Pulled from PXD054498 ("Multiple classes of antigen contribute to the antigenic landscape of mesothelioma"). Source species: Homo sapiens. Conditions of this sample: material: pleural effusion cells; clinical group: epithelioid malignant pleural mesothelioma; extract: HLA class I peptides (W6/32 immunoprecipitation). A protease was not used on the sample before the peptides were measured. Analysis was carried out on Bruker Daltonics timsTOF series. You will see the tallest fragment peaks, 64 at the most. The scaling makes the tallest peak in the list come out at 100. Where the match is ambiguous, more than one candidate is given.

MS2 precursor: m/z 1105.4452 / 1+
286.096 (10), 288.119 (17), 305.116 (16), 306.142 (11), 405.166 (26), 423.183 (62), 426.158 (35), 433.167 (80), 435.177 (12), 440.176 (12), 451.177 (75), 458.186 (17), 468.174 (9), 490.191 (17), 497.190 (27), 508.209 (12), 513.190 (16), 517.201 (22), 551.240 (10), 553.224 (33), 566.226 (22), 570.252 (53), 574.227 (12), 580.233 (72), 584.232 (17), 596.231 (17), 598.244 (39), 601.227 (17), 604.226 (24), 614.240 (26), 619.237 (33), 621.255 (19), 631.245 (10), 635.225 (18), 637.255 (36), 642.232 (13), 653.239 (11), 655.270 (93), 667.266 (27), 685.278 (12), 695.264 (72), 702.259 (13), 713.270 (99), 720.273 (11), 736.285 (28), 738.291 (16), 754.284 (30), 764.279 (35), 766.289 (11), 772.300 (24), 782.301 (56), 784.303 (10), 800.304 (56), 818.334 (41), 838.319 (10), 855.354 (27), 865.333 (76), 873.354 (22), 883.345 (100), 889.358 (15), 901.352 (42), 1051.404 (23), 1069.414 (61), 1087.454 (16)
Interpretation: ESAYFDSTW (very high, 99%)
Molecular formula: C51H64N10O18
Calculated mass: 1104.4400 Da
Intensity explained: 59%
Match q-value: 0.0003
Protein: Zinc transporter ZIP6 (SLC39A6, Q13433)
Position in protein: 414-422
Ion assignments: 306.142 y2 | 508.209 y4 | 655.270 y5 | 818.334 y6 | 889.358 y7 | 288.119 b3 | 451.177 b4 | 598.244 b5 | 713.270 b6 | 800.304 b7 | 901.352 b8 | 490.191 y4-18 | 637.255 y5-18 | 433.167 b4-18 | 580.233 b5-18 | 695.264 b6-18 | 782.301 b7-18 | 883.345 b8-18 | 423.183 a4 | 570.252 a5 | 685.278 a6 | 772.300 a7 | 873.354 a8 | 1087.454 p-18 | 426.158 int(YFD) | 513.190 int(YFDS)